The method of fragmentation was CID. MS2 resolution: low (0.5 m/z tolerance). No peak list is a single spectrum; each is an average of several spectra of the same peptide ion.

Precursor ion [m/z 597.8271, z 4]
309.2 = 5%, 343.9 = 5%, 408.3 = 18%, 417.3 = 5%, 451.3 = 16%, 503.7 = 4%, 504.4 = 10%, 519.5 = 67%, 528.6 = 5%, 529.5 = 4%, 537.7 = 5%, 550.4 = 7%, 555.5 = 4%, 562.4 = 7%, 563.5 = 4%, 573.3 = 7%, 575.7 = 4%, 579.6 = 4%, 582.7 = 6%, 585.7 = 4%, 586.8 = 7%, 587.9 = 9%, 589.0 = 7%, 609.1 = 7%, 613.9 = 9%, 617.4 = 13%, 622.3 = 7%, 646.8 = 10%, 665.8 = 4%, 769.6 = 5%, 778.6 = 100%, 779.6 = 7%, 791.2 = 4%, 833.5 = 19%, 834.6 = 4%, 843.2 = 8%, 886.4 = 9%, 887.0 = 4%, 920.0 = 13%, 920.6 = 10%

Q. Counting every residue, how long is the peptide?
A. 16 residues in total.

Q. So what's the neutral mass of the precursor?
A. That works out to 2387.279 Da: (m/z − 1.00728) × 4.

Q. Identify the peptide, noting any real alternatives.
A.
- [+304.2054]-AQISEPELAAEHEEVK[+304.2054] (prob. 99%)

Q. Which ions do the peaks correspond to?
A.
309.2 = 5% unassigned, 343.9 = 5% unassigned, 408.3 = 18% unassigned, 417.3 = 5% unassigned, 451.3 = 16% y1, 503.7 = 4% unassigned, 504.4 = 10% b2, 519.5 = 67% y11^3+, 528.6 = 5% unassigned, 529.5 = 4% unassigned, 537.7 = 5% unassigned, 550.4 = 7% y2, 555.5 = 4% unassigned, 562.4 = 7% unassigned, 563.5 = 4% unassigned, 573.3 = 7% y7^2+, 575.7 = 4% unassigned, 579.6 = 4% unassigned, 582.7 = 6% unassigned, 585.7 = 4% unassigned, 586.8 = 7% b8^2+, 587.9 = 9% unassigned, 589.0 = 7% unassigned, 609.1 = 7% y8^2+, 613.9 = 9% unassigned, 617.4 = 13% b3, 622.3 = 7% b9^2+, 646.8 = 10% unassigned, 665.8 = 4% unassigned, 769.6 = 5% unassigned, 778.6 = 100% y11^2+, 779.6 = 7% unassigned, 791.2 = 4% unassigned, 833.5 = 19% b5, 834.6 = 4% b5 M+1, 843.2 = 8% unassigned, 886.4 = 9% y13^2+, 887.0 = 4% unassigned, 920.0 = 13% b14^2+, 920.6 = 10% unassigned

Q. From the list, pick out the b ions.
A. b2, b3, b5, b8, b9 and b14.

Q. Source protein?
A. Dehydrin COR47 (COR47, P31168), residues 61 to 76.

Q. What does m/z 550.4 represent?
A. m/z 550.4, ion y2, the last 2 residues (VK), charge 1+.

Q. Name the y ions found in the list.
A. y1, y2, y7, y8, y11 and y13.